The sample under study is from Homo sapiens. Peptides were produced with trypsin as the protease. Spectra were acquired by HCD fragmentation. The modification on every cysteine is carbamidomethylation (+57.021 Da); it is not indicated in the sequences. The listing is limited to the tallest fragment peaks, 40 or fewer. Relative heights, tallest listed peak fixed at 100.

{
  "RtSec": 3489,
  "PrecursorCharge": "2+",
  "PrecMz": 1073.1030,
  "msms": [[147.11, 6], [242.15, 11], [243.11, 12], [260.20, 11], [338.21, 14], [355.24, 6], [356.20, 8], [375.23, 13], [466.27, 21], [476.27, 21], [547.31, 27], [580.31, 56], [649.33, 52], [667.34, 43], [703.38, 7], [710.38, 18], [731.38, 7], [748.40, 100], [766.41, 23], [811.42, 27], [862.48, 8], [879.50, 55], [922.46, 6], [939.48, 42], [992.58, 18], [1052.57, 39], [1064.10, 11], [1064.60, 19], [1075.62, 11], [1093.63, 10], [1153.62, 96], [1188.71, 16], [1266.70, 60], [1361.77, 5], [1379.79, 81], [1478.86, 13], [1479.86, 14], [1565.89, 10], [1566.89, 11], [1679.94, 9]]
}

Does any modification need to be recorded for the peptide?
Yes. Modification entry: cyclisation to pyroglutamate on the N-terminus.

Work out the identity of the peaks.
b7-H2O = 748.40; y10 = 1153.62; y12 = 1379.79; y11 = 1266.70; b5 = 580.31; b8 = 879.50; b6-H2O = 649.33; b6 = 667.34; y8 = 939.48; y9 = 1052.57; y7 = 811.42; y5 = 547.31; b7 = 766.41; b4 = 466.27; y4 = 476.27; p-NH3(2+) = 1064.60; b9 = 992.58; y6 = 710.38; b11-H2O = 1188.71; y13 isotope = 1479.86; b3 = 338.21; y13 = 1478.86; y3 = 375.23; int. QN = 243.11; b10-H2O = 1075.62; int. LQ = 242.15; y2 = 260.20; y14 isotope = 1566.89; p-H2O(2+) = 1064.10; y14 = 1565.89; b10 = 1093.63; y15 = 1679.94; int. LQN = 356.20; b8-NH3 = 862.48; int. LLQ = 355.24; y1 = 147.11; y8-NH3 = 922.46; y12-H2O = 1361.77

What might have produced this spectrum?
(pyro)-QLLQNSVLLTLQTYATDLK - 0.99